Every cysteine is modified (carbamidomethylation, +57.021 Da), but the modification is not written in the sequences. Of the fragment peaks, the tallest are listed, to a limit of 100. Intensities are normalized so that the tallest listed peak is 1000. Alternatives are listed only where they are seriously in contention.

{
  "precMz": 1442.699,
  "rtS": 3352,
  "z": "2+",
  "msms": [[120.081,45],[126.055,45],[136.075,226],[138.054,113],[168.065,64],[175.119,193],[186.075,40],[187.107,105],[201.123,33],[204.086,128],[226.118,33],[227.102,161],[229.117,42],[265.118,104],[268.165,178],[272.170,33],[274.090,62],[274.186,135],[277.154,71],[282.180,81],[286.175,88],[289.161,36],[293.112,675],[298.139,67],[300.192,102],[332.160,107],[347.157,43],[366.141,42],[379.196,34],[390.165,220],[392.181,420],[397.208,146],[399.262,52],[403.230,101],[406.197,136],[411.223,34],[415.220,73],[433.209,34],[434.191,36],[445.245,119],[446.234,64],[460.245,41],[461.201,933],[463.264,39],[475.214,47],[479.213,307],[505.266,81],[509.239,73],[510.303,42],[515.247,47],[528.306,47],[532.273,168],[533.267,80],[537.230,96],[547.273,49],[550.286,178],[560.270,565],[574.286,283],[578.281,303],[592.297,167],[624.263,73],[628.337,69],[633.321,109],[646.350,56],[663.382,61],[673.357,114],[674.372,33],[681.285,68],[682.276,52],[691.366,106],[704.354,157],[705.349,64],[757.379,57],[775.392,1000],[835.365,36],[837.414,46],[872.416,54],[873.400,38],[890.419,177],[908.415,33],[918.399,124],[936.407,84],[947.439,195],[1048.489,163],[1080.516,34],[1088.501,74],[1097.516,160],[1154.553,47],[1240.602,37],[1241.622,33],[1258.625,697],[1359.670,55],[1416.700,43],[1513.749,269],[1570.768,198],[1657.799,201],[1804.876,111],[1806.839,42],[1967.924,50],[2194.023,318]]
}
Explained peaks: 175.119 [y1] | 274.186 [y2] | 403.230 [y3] | 532.273 [y4] | 633.321 [y5] | 704.354 [y6] | 775.392 [y7] | 890.419 [y8] | 947.439 [y9] | 1048.489 [y10] | 1258.625 [y12] | 1359.670 [y13] | 1416.700 [y14] | 1513.749 [y15] | 757.379 [y15(2+)] | 1570.768 [y16] | 1657.799 [y17] | 1804.876 [y18] | 1967.924 [y19] | 2194.023 [y21] | 1097.516 [y21(2+)] | 293.112 [b2] | 392.181 [b3] | 479.213 [b4] | 578.281 [b5] | 691.366 [b6] | 1080.516 [b9] | 515.247 [y4-17] | 872.416 [y8-18] | 873.400 [y8-17] | 1088.501 [y21-18(2+)] | 461.201 [b4-18] | 560.270 [b5-18] | 673.357 [b6-18] | 265.118 [a2] | 550.286 [a5] | 187.107 [internal-VS] | 201.123 [internal-EV-28] | 227.102 [internal-PE] | 229.117 [internal-EV] | 268.165 [internal-VSV-18] | 282.180 [internal-SVI-18] | 286.175 [internal-VSV] | 300.192 [internal-SVI] | 390.165 [internal-PEY] | 399.262 [internal-VSVI] | 415.220 [internal-EVSV] | 537.230 [internal-PEYF] | 624.263 [internal-PEYFS] | 681.285 [internal-PEYFSG] | 120.081 [F immonium] | 136.075 [Y immonium]
Possible identities:
  YEVSVIPEYFSGPGTPLTGN(+0.98)AATEEVR 0.99
Mods: deamidation on N20 | Calculated monoisotopic mass: 2883.3814 Da | Matched intensity: 76% | Bond coverage: 23 of 26 | Source protein: Collagen alpha-1(XII) chain (COL12A1, Q99715) | Residues: 788-814 | Protein's organism: Homo sapiens | Stretches of unproven order: Y1-E2, P7-E8, P16-L17

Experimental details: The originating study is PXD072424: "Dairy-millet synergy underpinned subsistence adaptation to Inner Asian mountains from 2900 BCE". organism=Homo sapiens. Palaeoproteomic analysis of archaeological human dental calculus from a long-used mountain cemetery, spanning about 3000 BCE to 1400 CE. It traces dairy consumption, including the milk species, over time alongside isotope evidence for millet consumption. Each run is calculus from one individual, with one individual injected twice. The sample: material: dental calculus; extract: EDTA demineralization, FASP tryptic digest. Enzyme used for proteolysis: trypsin. MS instrument: Q Exactive HF.